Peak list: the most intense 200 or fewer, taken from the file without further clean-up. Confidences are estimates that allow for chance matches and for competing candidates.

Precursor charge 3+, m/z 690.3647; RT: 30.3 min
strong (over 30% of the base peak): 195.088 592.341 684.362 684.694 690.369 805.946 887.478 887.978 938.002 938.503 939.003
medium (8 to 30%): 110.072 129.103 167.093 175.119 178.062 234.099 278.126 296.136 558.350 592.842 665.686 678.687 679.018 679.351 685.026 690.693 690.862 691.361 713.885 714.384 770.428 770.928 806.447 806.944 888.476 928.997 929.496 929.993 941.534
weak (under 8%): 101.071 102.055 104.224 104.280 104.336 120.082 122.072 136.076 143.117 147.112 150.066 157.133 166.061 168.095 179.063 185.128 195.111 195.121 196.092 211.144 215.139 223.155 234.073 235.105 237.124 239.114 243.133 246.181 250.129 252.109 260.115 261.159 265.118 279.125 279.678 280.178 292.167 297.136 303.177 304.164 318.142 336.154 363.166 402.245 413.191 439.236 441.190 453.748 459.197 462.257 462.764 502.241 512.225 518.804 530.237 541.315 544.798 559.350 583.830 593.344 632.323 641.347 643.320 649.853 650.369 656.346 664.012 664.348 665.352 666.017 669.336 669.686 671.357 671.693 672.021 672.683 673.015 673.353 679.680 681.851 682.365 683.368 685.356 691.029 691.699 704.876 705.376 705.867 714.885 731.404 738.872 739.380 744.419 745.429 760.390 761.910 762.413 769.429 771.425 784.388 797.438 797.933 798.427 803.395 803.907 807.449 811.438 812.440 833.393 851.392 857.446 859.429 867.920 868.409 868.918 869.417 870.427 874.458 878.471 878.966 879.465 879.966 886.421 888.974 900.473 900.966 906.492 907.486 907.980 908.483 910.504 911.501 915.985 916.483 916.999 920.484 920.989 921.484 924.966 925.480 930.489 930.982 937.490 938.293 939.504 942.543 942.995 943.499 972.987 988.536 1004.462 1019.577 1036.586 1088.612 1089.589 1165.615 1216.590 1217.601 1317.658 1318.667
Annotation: y1 +R at 175.119; y3 +IN at 402.245; y4 +R at 558.350; y4 2+ at 279.678; y8 2+ at 518.804; y9 2+ +F at 592.341; y10 2+ +D at 649.853; y11 2+ +Q at 713.885; y12 2+ +I at 770.428; y13 2+ +A at 805.946; y14 2+ +Y at 887.478; y15 2+ +T at 938.002; y16 3+ +H at 671.357; b2 +GH at 195.088; b3 +T at 296.136; b4 +Y at 459.197; b5 +A at 530.237; b6 +I at 643.320; y5-NH3 at 656.346; y6-NH3 at 769.429; y7-NH3 at 906.492; y7-NH3 2+ at 453.748; y8-NH3 at 1019.577; y9-NH3 2+ at 583.830; y10-NH3 2+ at 641.347; y11-H2O 2+ at 704.876; y11-NH3 2+ at 705.376; y12-NH3 2+ at 761.910; y13-NH3 2+ at 797.438; y14-H2O 2+ at 878.471; y14-NH3 2+ at 878.966; y15-H2O 2+ at 928.997; b3-H2O at 278.126; b4-H2O at 441.190; b5-H2O at 512.225; a2 at 167.093; a5 at 502.241; parent-H2O 3+ at 684.362; parent-NH3 3+ at 684.694; int. AI-CO at 157.133; int. AI at 185.128; int. TY-CO at 237.124; int. HT at 239.114; int. FL at 261.159; int. TY at 265.118; int. TYA at 336.154; imm Q at 101.071; imm H at 110.072; imm F at 120.082; imm Y at 136.076; a2 M+1 at 168.095; b2 M+1 at 196.092; y4 2+ M+1 at 280.178; b3 M+1 at 297.136; y4 M+1 at 559.350; y9 2+ M+1 at 592.842; y9 2+ M+2 at 593.344; y16 3+ M+1 at 671.693; parent-NH3 3+ M+1 at 685.026; parent-NH3 3+ M+2 at 685.356; y11 2+ M+1 at 714.384; y11 2+ M+2 at 714.885; y12-NH3 2+ M+1 at 762.413; y12 2+ M+1 at 770.928; y12 2+ M+2 at 771.425; y13-NH3 2+ M+1 at 797.933; y13-NH3 2+ M+2 at 798.427; y13 2+ M+1 at 806.447; y13 2+ M+2 at 806.944; y13 2+ M+3 at 807.449; y14-NH3 2+ M+1 at 879.465; y14-NH3 2+ M+2 at 879.966; y14 2+ M+1 at 887.978; y14 2+ M+2 at 888.476; y14 2+ M+3 at 888.974; y15-H2O 2+ M+1 at 929.496; y15-H2O 2+ M+2 at 929.993; y15-H2O 2+ M+3 at 930.489; y15 2+ M+1 at 938.503; y15 2+ M+2 at 939.003; y15 2+ M+3 at 939.504
Possible sequences:
1. GHTYAIQDFLHIDRINR, 99%
Modifications: none; Elemental formula: C92H141N29O26; Calculated monoisotopic mass: 2068.0603 Da; Mass error: +5.8 ppm; Bonds covered: 12 of 16; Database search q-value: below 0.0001; Precursor neutral mass: 2068.072 Da; Stretches of unproven order: L10-D13, I15-N16

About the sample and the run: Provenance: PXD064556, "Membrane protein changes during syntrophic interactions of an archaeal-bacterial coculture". The study's record names Nitratidesulfovibrio vulgaris str. Hildenborough and Methanococcus maripaludis S2. Recorded for this sample: material: whole cells; medium: CCMA medium, anaerobic, 37 °C; time: stationary phase. Protease: trypsin. Run on Orbitrap Exploris 480, fragmented with HCD.